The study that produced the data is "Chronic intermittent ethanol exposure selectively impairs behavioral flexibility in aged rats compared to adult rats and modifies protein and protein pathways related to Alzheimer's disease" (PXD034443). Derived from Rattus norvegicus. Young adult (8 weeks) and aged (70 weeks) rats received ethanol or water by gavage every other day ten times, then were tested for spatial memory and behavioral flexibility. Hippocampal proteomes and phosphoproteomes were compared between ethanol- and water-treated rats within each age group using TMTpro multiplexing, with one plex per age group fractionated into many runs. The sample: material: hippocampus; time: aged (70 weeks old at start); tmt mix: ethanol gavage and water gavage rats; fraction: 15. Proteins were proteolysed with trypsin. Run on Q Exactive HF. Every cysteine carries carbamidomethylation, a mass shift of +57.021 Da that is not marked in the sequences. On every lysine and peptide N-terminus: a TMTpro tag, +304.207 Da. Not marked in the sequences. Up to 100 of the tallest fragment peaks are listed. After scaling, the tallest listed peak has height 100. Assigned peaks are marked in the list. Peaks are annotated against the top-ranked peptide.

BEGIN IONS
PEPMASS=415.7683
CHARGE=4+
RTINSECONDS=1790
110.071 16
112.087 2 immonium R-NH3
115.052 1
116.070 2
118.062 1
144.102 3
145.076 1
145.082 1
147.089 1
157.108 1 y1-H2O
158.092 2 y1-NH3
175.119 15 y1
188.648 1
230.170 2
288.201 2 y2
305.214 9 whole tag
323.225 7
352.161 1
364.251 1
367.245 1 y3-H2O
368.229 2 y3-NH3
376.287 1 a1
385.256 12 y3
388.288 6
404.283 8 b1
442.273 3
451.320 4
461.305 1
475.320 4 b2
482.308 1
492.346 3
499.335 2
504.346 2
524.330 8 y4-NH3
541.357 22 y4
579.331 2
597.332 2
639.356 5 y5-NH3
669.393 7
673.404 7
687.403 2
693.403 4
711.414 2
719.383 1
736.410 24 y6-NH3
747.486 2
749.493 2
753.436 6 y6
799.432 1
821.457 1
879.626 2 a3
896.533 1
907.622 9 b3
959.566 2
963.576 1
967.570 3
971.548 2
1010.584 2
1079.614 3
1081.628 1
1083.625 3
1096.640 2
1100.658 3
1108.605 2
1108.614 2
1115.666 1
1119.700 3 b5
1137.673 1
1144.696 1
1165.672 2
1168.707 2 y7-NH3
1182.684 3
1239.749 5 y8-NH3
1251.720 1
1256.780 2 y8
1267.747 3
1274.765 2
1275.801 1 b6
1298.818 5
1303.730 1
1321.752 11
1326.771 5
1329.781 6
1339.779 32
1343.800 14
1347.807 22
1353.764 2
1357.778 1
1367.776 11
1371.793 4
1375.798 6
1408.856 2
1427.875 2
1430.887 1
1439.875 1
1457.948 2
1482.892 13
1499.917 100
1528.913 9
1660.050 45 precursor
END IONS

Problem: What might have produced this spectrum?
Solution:
1. VAKPDRPLR - 0.99